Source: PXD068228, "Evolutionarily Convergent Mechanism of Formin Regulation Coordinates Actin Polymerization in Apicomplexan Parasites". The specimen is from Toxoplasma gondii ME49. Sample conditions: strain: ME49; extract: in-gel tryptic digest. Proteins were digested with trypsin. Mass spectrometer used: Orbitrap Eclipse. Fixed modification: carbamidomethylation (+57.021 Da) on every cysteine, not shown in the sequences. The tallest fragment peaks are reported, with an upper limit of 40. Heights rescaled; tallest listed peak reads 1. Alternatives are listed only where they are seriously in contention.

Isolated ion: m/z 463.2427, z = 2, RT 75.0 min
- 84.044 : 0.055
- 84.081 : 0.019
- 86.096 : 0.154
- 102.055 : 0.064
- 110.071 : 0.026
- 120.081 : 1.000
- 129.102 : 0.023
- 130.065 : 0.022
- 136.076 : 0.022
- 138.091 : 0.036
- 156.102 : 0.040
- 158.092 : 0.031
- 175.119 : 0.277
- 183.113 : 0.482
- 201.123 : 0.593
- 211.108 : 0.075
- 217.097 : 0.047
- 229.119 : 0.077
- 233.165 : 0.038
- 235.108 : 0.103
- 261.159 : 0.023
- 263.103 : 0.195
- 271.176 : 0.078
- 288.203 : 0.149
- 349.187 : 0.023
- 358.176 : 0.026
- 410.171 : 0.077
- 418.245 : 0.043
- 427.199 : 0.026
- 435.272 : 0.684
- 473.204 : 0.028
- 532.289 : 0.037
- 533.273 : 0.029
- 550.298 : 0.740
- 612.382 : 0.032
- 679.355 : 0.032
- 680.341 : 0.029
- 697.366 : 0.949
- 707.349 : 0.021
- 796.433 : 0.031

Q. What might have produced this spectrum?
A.
1) EVFDFIR, 0.99

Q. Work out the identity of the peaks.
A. immonium E-H2O = 84.044; immonium L/I = 86.096; a(1) = 102.055; immonium F = 120.081; y(1)-NH3 = 158.092; y(1) = 175.119; a(2) = 201.123; b(2)-H2O = 211.108; b(2) = 229.119; int FI-CO = 233.165; int FD-CO = 235.108; int FI = 261.159; int FD = 263.103; y(2)-NH3 = 271.176; y(2) = 288.203; y(5)++ = 349.187; b(3)-H2O = 358.176; int FDF = 410.171; y(3)-NH3 = 418.245; y(3) = 435.272; b(4)-H2O = 473.204; y(4)-H2O = 532.289; y(4)-NH3 = 533.273; y(4) = 550.298; y(5)-H2O = 679.355; y(5)-NH3 = 680.341; y(5) = 697.366; y(6) = 796.433

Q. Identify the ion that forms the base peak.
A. Assignment for m/z 120.081: immonium F, i.e. the immonium ion of phenylalanine.